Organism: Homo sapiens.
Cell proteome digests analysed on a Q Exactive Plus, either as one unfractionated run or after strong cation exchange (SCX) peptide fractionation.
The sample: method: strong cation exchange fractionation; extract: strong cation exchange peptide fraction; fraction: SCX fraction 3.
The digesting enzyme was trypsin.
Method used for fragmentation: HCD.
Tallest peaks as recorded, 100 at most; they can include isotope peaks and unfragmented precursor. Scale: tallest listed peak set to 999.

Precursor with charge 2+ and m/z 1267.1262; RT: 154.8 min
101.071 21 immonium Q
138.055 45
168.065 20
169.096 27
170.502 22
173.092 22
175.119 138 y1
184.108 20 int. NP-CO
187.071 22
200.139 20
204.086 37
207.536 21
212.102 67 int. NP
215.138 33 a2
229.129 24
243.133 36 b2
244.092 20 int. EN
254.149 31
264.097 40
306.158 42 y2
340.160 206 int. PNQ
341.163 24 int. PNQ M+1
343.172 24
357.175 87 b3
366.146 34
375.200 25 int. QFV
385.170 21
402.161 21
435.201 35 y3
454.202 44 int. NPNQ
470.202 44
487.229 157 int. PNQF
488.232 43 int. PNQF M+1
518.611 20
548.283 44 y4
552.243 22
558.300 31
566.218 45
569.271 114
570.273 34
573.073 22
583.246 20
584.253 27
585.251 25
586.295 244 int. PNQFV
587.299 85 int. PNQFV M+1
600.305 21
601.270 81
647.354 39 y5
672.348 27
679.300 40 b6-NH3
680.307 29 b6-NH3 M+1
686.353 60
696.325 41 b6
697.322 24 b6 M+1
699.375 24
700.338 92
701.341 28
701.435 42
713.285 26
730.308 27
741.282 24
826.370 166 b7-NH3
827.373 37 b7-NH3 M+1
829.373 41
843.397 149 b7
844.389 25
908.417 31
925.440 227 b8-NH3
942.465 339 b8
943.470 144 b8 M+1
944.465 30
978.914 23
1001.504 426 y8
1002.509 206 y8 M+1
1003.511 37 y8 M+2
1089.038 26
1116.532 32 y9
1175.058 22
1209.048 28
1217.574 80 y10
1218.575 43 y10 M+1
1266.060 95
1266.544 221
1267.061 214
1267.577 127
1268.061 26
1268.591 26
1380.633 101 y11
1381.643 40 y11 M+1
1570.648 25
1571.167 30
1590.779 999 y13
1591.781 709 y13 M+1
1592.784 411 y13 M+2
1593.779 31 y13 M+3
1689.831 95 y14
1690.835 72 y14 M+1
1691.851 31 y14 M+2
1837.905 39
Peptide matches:
#1 IENPNQFVPLYTDPQEVLEMR as its M+1 isotope, fairly confident
Mods: none; Theoretical neutral mass: 2531.2366 Da; Bond coverage: 14 of 20; From protein: Beta-adducin (ADD2, P35612); Taxon: Homo sapiens; Order taken from the database: I1-E2, P4-Q6, P9-L10, P14-E16